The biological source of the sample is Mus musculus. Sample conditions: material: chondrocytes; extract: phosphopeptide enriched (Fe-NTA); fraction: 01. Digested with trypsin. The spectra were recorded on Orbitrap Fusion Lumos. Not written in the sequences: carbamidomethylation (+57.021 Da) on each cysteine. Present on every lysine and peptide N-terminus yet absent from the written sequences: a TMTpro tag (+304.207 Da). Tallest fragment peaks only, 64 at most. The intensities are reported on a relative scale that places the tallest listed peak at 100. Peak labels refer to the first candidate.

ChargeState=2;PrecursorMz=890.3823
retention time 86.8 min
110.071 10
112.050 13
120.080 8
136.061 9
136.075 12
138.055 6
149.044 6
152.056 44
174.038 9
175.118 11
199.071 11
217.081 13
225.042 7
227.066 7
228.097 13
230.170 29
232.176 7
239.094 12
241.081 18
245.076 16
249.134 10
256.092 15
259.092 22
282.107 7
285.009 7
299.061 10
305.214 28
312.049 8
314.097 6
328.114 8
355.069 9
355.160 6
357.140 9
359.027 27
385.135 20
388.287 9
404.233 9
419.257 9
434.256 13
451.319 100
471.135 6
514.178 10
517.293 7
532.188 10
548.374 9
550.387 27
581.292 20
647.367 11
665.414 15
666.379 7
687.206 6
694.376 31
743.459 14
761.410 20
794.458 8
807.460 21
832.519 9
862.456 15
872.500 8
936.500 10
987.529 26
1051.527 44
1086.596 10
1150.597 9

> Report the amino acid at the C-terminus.
Residue: glutamate (E).

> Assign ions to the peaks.
b1 +E	434.256
b2 +M[+15.9949]	581.292
b3 +L	694.376
b4 +L	807.460
b5 +E	936.500
b6 +D	1051.527
b7 +V	1150.597
y2-H2O	259.092
y5-H3PO4	532.188
b2-CH4SO	517.293
b4-CH4SO	743.459
b5-CH4SO	872.500
b6-CH4SO	987.529
b7-CH4SO	1086.596
a3	666.379
tag ion	305.214

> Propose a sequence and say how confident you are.
EM[+15.9949]LLEDVGS[+79.9663]EEE (0.99)